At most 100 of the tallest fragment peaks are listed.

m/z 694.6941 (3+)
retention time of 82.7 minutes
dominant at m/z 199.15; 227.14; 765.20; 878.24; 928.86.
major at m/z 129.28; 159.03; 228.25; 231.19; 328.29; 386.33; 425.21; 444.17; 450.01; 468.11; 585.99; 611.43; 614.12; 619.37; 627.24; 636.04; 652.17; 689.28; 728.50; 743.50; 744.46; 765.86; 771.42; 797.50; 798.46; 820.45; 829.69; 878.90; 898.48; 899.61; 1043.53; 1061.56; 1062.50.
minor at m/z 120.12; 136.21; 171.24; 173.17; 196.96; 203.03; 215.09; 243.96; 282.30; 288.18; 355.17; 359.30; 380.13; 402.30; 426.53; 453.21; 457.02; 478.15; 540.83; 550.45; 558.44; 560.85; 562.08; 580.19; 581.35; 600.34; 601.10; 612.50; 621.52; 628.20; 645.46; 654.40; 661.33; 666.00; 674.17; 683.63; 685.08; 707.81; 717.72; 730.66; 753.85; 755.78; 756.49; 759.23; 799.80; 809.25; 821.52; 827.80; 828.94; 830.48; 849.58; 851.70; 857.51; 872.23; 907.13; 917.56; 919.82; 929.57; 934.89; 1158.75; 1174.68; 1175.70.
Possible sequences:
- LLTPEPEKIYTWWSYR (high)
Mods: none
Measured neutral mass: 2081.060 Da
Residues whose order the peaks leave open: P4-E5, P6-E7, W13-R16
Fragment matches: imm. Y (136.21) | imm. W (159.03) | a2 (199.15) | b2 (227.14) | b3 (328.29) | y3 or b4 (425.21) | y13(3+) (585.99) | y4 (611.43) | y4 isotope (612.50) | y9(2+) (652.17) | y11(2+) (765.20) | y5 (797.50) | y5 isotope (798.46) | y12(2+) or b13(2+) (829.69) | y13(2+) (878.24) | y6 (898.48) | y14(2+) (928.86) | y7 (1061.56) | y8 (1174.68)

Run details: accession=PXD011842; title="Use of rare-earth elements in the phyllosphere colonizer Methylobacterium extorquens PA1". The origin of the sample is Methylorubrum extorquens PA1. Conditions of this sample: strain: PA1; material: bacterial cells. Digestion enzyme: trypsin. The measurements used Orbitrap Fusion as the mass spectrometer and HCD for fragmentation. Fragments were measured at unit resolution, so match them within 0.5 m/z.